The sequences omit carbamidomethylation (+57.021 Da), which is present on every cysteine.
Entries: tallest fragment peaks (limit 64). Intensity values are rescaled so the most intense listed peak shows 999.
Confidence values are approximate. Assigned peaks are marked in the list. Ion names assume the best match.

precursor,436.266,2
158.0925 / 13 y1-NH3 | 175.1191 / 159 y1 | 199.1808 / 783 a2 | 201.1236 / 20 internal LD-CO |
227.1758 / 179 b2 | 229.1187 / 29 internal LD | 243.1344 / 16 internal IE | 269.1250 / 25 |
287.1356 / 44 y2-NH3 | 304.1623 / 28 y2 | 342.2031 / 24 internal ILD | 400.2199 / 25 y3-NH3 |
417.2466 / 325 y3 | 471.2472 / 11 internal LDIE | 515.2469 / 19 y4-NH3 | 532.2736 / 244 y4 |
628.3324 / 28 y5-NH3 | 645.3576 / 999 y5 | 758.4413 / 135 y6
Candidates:
  LILDIER (confidence 99%)
Molecular formula: C39H70N10O12 | Backbone bonds with an ion: 6 of 6 | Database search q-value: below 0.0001 | Protein match: Putative dihydroneopterin aldolase (folB, A0A0D8FUL9) | Neutral mass: 870.517 Da

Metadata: Sample from Ferrimicrobium acidiphilum DSM 19497. The digesting enzyme was trypsin. Measured on Orbitrap Fusion (HCD).